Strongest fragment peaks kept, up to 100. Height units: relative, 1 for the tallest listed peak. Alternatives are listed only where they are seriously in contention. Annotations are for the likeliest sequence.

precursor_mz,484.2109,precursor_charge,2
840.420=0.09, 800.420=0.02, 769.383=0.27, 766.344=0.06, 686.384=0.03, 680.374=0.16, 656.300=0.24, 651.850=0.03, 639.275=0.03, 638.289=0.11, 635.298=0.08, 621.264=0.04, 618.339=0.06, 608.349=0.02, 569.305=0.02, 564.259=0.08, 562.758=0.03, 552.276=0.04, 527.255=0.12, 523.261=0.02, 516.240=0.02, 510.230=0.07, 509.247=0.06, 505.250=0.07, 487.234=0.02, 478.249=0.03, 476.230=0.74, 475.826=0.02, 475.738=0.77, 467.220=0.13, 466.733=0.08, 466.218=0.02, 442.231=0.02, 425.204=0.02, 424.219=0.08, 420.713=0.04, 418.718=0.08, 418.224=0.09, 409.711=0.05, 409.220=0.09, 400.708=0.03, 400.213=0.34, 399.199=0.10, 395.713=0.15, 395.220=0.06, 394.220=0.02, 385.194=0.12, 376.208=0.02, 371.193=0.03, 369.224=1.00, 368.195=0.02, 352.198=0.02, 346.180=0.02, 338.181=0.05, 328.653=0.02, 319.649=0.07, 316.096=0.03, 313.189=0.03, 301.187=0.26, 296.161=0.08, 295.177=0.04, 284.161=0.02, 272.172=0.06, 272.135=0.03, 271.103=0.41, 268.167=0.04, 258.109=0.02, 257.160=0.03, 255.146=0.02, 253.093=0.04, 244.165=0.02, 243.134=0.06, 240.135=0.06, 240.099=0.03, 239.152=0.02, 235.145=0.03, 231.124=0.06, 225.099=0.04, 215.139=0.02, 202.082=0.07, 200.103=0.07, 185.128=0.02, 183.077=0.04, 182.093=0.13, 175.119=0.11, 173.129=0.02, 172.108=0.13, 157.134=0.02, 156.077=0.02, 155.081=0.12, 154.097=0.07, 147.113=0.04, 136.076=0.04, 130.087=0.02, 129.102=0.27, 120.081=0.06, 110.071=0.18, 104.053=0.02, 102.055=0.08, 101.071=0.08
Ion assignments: 147.113 = y1, 564.259 = y5, 635.298 = y6, 766.344 = y7, 202.082 = b2, 129.102 = y1-H2O, 130.087 = y1-NH3, 316.096 = b3-NH3, 101.071 = Q immonium, 104.053 = M immonium
Likeliest peptide: SNMASSQDK [fairly confident, 90%]
Intensity explained: 8%
Source protein: Secreted protein (Amuc_1986, B2UNT1)
Protein positions: 167-175
Observed mass: 966.407 Da
Stretches of unproven order: S1-N2, S5-D8
Probably mixed in: QALEQKHD/2 at m/z 484.74, with 200.103 = b2, 271.103 = y2, 313.189 = b3, 399.199 = y3, 442.231 = b4, 527.255 = y4, 656.300 = y5, 769.383 = y6, 840.420 = y7

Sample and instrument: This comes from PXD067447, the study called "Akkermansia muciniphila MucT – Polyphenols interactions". organism=Akkermansia muciniphila ATCC BAA-835. Experimental condition: strain: MucT (ATCC BAA-835); material: cells; medium: basal medium; treatment: vehicle control; time: 21 h. Protease for the digest: trypsin. Instrument = Orbitrap Exploris 480; fragmentation = HCD.